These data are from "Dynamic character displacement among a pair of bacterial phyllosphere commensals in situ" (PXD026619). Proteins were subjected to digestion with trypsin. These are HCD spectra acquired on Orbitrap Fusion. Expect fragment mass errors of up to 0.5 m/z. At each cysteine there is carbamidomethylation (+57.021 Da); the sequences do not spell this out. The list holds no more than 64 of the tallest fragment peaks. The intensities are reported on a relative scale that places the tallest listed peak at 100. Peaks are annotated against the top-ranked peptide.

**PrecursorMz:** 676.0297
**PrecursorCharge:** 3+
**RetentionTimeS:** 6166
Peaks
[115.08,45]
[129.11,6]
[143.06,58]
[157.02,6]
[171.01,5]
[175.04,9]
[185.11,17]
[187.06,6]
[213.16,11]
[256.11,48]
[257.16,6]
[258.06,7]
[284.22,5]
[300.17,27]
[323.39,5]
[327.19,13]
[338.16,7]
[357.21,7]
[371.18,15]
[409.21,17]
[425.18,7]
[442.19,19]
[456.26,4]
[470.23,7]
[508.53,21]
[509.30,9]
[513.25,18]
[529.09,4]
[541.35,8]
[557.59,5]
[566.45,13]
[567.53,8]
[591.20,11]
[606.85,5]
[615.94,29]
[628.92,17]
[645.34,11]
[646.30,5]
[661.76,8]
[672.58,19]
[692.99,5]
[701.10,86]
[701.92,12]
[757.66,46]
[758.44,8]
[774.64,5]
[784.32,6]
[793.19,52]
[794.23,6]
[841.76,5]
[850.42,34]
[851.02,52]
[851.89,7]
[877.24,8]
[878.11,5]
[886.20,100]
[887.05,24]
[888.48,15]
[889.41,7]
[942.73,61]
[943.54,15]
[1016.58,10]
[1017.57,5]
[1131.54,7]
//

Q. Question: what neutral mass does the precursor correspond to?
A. M = (m/z − 1.00728) × 3 = 2025.067 Da.

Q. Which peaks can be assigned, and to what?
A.
ion	m/z
y1	175.04
y2	338.16
y3	409.21
y5	645.34
y5++	323.39
y7	888.48
y8	1016.58
y9	1131.54
y9++	566.45
y10++	615.94
y11++	672.58
y12++	701.10
y13++	757.66
y14++	793.19
y15++	850.42
y16++	886.20
y16+++	591.20
y17++	942.73
y17+++	628.92
b1	143.06
b2	256.11
b3	327.19
b4	442.19
b5	513.25
y1-H2O	157.02
y10-H2O++	606.85
a1	115.08
y5 isotope	646.30
y7 isotope	889.41
y8 isotope	1017.57

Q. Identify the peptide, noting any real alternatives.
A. [Carbamyl]-VLADALGIVDKNEHVAYR
P(correct): 90%

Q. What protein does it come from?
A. Alkyl hydroperoxide reductase C (N4G62_00540, A0ABU5LKP4, Sphingomonas sanguinis), residues 107 to 124 (not unique: other genes encoding it, 2).

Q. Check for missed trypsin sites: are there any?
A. 1 found, after K11.

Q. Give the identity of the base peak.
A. The peak at m/z 886.20 is y16++: the last 16 residues (ADALGIVDKNEHVAYR), charge 2+.